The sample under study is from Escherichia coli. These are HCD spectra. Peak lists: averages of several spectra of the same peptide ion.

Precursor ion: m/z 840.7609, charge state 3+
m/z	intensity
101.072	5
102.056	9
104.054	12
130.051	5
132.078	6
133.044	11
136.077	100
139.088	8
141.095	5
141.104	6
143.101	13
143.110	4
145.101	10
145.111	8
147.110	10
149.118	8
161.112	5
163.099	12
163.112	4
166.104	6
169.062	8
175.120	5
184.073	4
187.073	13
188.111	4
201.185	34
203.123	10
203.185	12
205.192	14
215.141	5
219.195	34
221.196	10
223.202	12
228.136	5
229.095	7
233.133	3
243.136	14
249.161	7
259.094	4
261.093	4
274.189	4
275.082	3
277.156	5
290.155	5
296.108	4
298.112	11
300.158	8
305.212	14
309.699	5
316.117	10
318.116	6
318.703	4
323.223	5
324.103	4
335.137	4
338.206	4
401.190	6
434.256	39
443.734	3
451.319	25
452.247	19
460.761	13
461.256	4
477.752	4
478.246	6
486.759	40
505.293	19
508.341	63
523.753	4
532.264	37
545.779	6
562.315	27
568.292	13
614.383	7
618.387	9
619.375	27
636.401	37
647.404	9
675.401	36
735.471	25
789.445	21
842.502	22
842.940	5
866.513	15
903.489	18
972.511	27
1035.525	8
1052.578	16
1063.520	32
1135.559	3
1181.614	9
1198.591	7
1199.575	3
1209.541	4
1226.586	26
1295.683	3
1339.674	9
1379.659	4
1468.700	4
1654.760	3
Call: [+304.2054]-EAGINNC[+57.0215]YLEGEMVQGK[+304.2054]
Probability correct: 99%
Close rivals: none
Modifications: an iTRAQ 8-plex tag on the N-terminus, carbamidomethylation on C7 and an iTRAQ 8-plex tag on K17
Calculated mass: 2519.2610 Da
Backbone bonds with an ion: 15 of 16
Source protein: ATP-dependent RNA helicase SrmB (srmB, P21507)
Order taken from the database: G11-E12
Annotated peaks: 136.077 [Imm-Y], 508.341 [y2], 434.256 [b1], 636.401 [y3], 675.401 [b4], 1063.520 [b7], 619.375 [y3-NH3], 562.315 [b3], 1226.586 [b8], 735.471 [y4], 451.319 [y1], 789.445 [b5], 505.293 [b2], 903.489 [b6], 1052.578 [y7], 866.513 [y5], 243.136 [internal LE], 305.212 [cleaved tag], 187.073 [internal EG], 104.054 [Imm-M], 133.044 [Imm-C(cam)], 316.117 [internal EGE], 1339.674 [b9], 618.387 [y3-H2O], 102.056 [Imm-E], 647.404 [a4], 1181.614 [y8], 300.158 [internal LEG], 1035.525 [a7], 169.062 [internal EG-H2O], 229.095 [internal NN], 249.161 [internal YL-CO], 1198.591 [a8], 318.116 [internal GEM], 228.136 [internal IN], 277.156 [internal YL], 101.072 [Imm-Q], 215.141 [internal LE-CO], 1209.541 [b8-NH3], 296.108 [internal C[+57.0215]Y-CO], 318.703 [y3 2+], 324.103 [internal C[+57.0215]Y], 1468.700 [b10], 261.093 [internal EM], 1199.575 [a8 iso1], 1654.760 [b12], 275.082 [internal NC[+57.0215]]